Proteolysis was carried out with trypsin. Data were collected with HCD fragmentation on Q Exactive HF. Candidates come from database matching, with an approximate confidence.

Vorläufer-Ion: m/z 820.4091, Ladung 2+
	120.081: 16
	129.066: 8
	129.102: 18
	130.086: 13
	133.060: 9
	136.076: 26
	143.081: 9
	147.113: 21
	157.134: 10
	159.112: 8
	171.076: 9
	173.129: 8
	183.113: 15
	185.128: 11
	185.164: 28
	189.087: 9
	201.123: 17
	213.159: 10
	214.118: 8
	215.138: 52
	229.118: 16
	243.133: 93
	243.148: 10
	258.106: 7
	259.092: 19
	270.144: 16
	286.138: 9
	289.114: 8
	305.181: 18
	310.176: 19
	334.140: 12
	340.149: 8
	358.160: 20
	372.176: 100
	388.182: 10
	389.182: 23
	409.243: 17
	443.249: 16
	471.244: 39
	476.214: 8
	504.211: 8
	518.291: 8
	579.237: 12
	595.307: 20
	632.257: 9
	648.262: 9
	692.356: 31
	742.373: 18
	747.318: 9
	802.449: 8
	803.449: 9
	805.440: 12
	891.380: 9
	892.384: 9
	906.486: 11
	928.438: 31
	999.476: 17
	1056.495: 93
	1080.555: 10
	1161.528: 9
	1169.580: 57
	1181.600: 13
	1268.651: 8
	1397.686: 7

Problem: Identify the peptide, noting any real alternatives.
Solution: IEEVIGAGEFGEVYK
Match probability: 0.99

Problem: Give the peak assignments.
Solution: imm F = 120.081, int GA = 129.066, y1-H2O = 129.102, y1-NH3 = 130.086, imm Y = 136.076, y1 = 147.113, int VI-CO = 185.164, int EV-CO = 201.123, int VI = 213.159, a2 = 215.138, int EV = 229.118, b2 = 243.133, int AGE = 258.106, int EE = 259.092, int GEV = 286.138, y2 = 310.176, int GEF = 334.140, int EEV-H2O = 340.149, int EEV = 358.160, b3 = 372.176, y3 = 409.243, a4 = 443.249, b4 = 471.244, y5 = 595.307, y6 = 742.373, y8 = 928.438, y9 = 999.476, y10 = 1056.495, y11 = 1169.580, y12 = 1268.651, y13 = 1397.686
Likely interfering peptide: MSGDLSSNVTVSVTSSTISSNVASK, 3+, precursor 820.07. Ions: y3 = 305.181, b5 = 504.211, y5 = 518.291, y7 = 692.356, y8 = 805.440, b9 = 891.380, y9 = 906.486, y11 = 1080.555, y12 = 1181.600